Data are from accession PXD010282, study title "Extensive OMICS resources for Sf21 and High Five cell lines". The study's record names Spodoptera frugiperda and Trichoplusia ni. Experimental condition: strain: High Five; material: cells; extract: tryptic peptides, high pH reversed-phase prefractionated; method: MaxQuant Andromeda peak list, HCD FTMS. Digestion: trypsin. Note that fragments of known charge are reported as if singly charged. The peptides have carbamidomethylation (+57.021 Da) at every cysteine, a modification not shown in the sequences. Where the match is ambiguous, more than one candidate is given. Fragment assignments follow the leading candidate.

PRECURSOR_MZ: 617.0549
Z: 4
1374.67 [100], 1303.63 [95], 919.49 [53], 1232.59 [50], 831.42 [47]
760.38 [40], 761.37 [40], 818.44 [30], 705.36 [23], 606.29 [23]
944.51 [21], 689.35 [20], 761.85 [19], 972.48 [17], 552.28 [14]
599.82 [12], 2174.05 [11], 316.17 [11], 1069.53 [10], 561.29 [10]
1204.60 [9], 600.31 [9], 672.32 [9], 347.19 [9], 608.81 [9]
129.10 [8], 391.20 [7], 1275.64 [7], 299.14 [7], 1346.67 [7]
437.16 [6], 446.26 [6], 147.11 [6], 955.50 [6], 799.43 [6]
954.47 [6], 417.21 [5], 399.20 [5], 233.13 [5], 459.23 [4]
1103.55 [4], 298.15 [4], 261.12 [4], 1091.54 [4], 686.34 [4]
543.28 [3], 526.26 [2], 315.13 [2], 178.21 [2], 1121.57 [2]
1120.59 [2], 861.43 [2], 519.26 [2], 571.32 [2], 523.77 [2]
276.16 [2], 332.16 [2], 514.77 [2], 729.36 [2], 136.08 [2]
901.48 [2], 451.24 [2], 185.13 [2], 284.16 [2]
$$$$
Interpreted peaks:
m/z 147.11: y_1
m/z 276.16: y_2
m/z 347.19: y_3
m/z 446.26: y_4
m/z 561.29: y_5
m/z 689.35: y_6
m/z 760.38: y_7
m/z 831.42: y_8
m/z 944.51: y_9
m/z 1091.54: y_10
m/z 972.48: b_9
m/z 1069.53: b_10
m/z 1232.59: b_11
m/z 1303.63: b_12
m/z 1374.67: b_13
m/z 129.10: y_1-H2O
m/z 543.28: y_5-H2O
m/z 672.32: y_6-NH3
m/z 2174.05: y_21-CH4SO
m/z 954.47: b_9-H2O
m/z 526.26: b_10-H2O++
m/z 1204.60: a_11
m/z 1275.64: a_12
m/z 1346.67: a_13
m/z 185.13: internal LA
m/z 233.13: internal PY-CO
m/z 261.12: internal PY
m/z 315.13: internal AQD
m/z 332.16: internal PYA
m/z 136.08: immonium Y
Match: VKADRDEASPYAAM[Oxidation]LAAQDVAEK
Probability: 99%
Mods: oxidation on M14
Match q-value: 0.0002
Measured neutral mass: 2464.190 Da
Order not fixed by the main ion series: V1-S9